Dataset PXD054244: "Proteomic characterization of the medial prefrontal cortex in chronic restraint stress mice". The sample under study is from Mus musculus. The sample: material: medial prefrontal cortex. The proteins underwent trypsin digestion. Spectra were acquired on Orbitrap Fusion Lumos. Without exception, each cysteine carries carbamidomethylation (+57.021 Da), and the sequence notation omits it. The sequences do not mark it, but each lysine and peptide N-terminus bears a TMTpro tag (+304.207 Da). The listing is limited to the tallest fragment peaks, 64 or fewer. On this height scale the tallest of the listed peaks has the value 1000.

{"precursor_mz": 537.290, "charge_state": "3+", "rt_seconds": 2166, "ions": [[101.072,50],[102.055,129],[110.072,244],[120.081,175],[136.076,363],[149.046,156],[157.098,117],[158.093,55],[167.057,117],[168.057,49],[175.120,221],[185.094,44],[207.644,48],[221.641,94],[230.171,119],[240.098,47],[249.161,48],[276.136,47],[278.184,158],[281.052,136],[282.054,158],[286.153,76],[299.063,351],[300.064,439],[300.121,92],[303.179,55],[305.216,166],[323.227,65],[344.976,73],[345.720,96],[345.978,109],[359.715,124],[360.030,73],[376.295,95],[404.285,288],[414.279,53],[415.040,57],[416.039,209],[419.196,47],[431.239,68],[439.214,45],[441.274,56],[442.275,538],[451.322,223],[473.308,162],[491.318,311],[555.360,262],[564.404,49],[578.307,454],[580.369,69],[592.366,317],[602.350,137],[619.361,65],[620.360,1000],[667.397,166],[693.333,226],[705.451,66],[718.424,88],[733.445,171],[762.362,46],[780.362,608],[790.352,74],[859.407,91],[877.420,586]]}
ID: VSELPSDFQQR
P(correct): 99%
Modified residues: only the fixed ones; Elemental formula: C64[13C]7H113N17[15N]2O23
Peak labels: 101.072 [immonium Q], 102.055 [immonium E], 120.081 [immonium F], 157.098 [PS-CO internal], 158.093 [y1-NH3], 175.120 [y1], 185.094 [PS internal], 276.136 [FQ internal], 286.153 [y2-NH3], 300.121 [PSD internal], 303.179 [y2], 305.216 [cleaved tag], 404.285 [b1], 431.239 [y3], 439.214 [y7++], 473.308 [b2-H2O], 491.318 [b2], 578.307 [y4], 592.366 [a3], 602.350 [b3-H2O], 620.360 [b3], 693.333 [y5], 705.451 [a4], 733.445 [b4], 762.362 [y6-H2O], 780.362 [y6], 859.407 [y7-H2O], 877.420 [y7]